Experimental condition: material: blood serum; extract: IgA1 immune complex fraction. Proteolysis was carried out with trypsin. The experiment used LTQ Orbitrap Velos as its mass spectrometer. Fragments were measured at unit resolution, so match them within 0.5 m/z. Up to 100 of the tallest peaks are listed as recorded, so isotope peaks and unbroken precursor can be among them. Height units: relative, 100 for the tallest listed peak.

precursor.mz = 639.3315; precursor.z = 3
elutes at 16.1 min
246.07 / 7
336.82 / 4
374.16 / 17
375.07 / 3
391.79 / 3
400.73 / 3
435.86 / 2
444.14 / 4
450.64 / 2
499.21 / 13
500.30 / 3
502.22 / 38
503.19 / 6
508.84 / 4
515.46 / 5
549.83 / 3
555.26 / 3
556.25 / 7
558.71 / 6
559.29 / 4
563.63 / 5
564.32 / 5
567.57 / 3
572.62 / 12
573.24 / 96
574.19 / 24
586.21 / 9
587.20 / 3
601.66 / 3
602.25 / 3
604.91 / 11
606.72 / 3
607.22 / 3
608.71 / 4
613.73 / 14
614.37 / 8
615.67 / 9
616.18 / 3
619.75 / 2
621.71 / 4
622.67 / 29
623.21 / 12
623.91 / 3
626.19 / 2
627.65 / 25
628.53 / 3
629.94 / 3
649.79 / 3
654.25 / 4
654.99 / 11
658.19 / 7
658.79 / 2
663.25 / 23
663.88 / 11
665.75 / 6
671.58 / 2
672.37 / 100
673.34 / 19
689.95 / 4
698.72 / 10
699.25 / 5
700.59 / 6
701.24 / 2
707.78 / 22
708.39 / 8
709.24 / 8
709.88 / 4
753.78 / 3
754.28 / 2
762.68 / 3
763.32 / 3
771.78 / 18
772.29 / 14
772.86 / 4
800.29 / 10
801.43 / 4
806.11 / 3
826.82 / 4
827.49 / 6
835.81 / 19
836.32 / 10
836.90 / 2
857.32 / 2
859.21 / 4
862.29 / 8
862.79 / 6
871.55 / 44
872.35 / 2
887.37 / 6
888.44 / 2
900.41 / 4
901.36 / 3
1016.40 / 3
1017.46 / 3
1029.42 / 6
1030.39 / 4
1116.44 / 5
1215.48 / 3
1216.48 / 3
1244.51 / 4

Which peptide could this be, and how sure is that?
- AKDALSSVQESQVAQQAR: 0.99

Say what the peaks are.
246.07 -> y2 | 374.16 -> y3 | 375.07 -> y3 M+1 | 450.64 -> b9^2 | 499.21 -> b5 | 500.30 -> b5 M+1 | 502.22 -> y4 | 503.19 -> y4 M+1 | 508.84 -> y9^2 | 555.26 -> y5-H2O | 556.25 -> y5-NH3 | 558.71 -> b11^2 | 572.62 -> y10^2 | 573.24 -> y5 | 574.19 -> y5 M+1 | 586.21 -> b6 | 587.20 -> b6 M+1 | 615.67 -> y17^3 | 623.21 -> b12^2 | 663.25 -> b13-H2O^2 | 665.75 -> y12^2 | 672.37 -> y6 or b13^2 | 698.72 -> b14-H2O^2 | 707.78 -> b14^2 | 771.78 -> b15^2 | 800.29 -> y7 | 835.81 -> b16^2 | 862.29 -> b17-H2O^2 | 871.55 -> b17^2 | 887.37 -> y8 | 888.44 -> y8 M+1 | 900.41 -> b9 | 1016.40 -> y9 | 1029.42 -> b10 | 1030.39 -> b10 M+1 | 1116.44 -> b11 | 1244.51 -> b12

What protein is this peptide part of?
Apolipoprotein C-III (APOC3, P02656), residues 43 to 60.

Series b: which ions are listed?
b5, b6, b9, b10, b11, b12, b14, b15, b16 and b17.